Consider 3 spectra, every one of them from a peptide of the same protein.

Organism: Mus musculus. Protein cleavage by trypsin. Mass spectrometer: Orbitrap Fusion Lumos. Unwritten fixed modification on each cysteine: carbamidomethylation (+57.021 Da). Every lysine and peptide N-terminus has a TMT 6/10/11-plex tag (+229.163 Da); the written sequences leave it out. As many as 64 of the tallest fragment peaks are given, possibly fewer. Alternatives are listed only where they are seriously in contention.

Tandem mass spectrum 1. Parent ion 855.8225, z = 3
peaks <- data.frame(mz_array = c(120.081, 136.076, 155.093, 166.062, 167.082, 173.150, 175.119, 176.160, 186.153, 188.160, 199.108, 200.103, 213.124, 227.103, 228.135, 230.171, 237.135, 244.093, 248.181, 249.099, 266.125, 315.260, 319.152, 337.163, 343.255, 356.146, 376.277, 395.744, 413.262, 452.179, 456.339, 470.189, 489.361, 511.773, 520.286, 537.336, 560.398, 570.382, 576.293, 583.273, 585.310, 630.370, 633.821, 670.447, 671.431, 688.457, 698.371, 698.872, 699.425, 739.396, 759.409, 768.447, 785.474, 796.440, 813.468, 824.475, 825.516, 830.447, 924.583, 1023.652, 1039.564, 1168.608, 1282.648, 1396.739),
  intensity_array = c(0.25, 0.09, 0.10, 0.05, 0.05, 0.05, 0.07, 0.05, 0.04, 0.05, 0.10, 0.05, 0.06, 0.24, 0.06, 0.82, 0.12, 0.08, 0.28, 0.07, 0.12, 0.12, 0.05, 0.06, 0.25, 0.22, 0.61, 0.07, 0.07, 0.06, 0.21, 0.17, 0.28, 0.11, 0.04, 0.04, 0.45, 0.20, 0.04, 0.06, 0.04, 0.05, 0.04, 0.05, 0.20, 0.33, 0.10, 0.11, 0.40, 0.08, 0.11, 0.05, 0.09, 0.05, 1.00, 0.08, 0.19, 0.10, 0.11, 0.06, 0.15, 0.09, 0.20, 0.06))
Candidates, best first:
* ILNENPEENLFVVHQAIK - 99%
Fragment annotation:
mz,ion
813.468,b5
230.171,intact tag
376.277,y1
560.398,y3
699.425,b4
688.457,y4
489.361,y2
343.255,b1
120.081,F immonium
227.103,int(PE)
356.146,int(PEE)
456.339,b2
1282.648,b9
570.382,b3
671.431,y4-NH3
825.516,y5
470.189,int(ENPE)
1039.564,b7
266.125,int(HQ)
237.135,int(VH)
315.260,a1
924.583,y6
199.108,int(PE-CO)
1168.608,b8
785.474,a5
244.093,int(NE)
413.262,y5++
583.273,int(PEENL)
337.163,int(HQA)
228.135,int(LN)
1023.652,y7
670.447,y4-H2O
796.440,b5-NH3
200.103,int(QA)

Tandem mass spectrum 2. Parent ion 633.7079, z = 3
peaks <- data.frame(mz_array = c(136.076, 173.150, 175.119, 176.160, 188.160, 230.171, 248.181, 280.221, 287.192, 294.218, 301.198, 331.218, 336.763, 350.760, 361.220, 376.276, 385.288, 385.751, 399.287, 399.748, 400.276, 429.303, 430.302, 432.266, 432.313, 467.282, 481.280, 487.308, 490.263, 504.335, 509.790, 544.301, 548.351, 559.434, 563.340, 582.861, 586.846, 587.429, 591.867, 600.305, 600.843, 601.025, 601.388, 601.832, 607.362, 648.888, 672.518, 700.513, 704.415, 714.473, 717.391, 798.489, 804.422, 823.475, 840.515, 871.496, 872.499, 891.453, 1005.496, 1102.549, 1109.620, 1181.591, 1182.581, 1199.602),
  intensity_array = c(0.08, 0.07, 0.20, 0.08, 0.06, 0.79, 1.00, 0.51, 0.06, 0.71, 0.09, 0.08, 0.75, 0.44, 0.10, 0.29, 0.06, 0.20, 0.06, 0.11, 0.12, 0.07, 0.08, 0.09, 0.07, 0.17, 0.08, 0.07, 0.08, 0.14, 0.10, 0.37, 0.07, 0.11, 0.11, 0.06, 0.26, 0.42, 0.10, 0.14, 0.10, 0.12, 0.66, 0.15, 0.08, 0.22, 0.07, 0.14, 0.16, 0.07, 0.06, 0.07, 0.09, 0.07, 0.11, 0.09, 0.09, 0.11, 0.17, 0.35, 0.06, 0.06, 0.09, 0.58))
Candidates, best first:
* KIPPNSSNLEVSR - 99%
Fragment annotation:
mz,ion
230.171,intact tag
294.218,b1++
1199.602,y11
350.760,b2++
587.429,b1
1102.549,y10
648.888,b8++
175.119,y1
1005.496,y9
700.513,b2
600.305,y11++
891.453,y8
559.434,a1
361.220,y3
591.867,b7++
1182.581,y11-NH3
804.422,y7
490.263,y4
548.351,b6++
672.518,a2
582.861,b7-H2O++
399.287,b3++
717.391,y6
1181.591,y11-H2O

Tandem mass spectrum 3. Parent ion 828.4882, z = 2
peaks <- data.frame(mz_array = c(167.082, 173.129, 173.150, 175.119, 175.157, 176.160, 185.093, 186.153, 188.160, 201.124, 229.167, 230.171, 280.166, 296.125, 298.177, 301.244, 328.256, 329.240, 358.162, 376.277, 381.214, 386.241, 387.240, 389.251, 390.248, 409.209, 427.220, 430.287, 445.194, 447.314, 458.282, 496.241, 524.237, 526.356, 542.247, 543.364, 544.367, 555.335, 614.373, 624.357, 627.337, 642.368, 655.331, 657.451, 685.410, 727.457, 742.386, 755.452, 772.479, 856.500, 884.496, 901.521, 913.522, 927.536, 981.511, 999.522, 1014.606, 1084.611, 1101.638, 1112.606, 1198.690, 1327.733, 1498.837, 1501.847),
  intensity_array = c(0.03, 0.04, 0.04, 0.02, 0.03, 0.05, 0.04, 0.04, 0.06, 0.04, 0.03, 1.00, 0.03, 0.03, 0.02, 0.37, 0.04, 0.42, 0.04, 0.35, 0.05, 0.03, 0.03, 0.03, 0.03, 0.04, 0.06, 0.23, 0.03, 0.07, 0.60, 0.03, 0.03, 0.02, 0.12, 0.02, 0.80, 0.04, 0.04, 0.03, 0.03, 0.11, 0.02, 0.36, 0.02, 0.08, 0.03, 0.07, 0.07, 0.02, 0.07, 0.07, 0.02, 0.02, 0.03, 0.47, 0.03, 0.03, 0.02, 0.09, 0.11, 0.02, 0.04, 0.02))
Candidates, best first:
* VEPSLEDLPAK - 99%
Fragment annotation:
mz,ion
230.171,intact tag
544.367,y3
458.282,b2
999.522,b7
329.240,b1
301.244,a1
657.451,y4
376.277,y1
430.287,a2
542.247,int(PSLED)
1198.690,y9
642.368,b4
1112.606,b8
727.457,a5
772.479,y5
755.452,b5
447.314,y2
901.521,y6
884.496,b6
427.220,int(EPSL)
614.373,a4
358.162,int(LED)
173.129,int(SL-CO)
185.093,int(PS)
201.124,int(SL)
555.335,b3
280.166,int(PSL-H2O)
981.511,b7-H2O
167.082,int(PS-H2O)
624.357,b4-H2O
445.194,int(SLED)
1014.606,y7
1084.611,y8-NH3
1101.638,y8
856.500,a6
298.177,int(PSL)
1327.733,y10
526.356,y3-H2O
655.331,int(PSLEDL)

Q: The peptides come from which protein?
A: Ermin (Ermn, Q5EBJ4).

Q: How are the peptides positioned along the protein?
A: VEPSLEDLPAK (45-55), ILNENPEENLFVVHQAIK (78-95), KIPPNSSNLEVSR (117-129).

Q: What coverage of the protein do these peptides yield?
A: 15% (42 of 281 residues).